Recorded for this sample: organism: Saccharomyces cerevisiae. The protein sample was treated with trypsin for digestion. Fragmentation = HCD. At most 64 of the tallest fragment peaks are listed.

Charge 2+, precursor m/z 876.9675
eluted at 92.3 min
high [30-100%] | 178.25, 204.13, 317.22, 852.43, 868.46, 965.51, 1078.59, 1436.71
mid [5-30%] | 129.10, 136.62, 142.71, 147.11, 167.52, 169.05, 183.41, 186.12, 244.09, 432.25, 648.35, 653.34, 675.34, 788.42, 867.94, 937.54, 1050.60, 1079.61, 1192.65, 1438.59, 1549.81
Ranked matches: {"RVTQYFGLLNEDLGK": 0.99}
PTMs: none
Formula: C79H125N21O24
Theoretical neutral mass: 1751.9206 Da
Precursor error: -0.1 ppm
Explained intensity: 71%
Cleavages seen: 9 of 14
Precursor neutral mass: 1751.920 Da
Residues whose order the peaks leave open: R1-Y5, F6-G7
Peaks accounted for: 129.10 = y1-H2O, 147.11 = y1, 186.12 = y2-H2O, 204.13 = y2, 244.09 = int(NE), 317.22 = y3, 432.25 = y4, 648.35 = b5, 675.34 = y6, 788.42 = y7, 852.43 = b7, 868.46 = precursor-NH3 2+, 965.51 = b8, 1078.59 = b9, 1192.65 = b10, 1436.71 = b12, 1549.81 = b13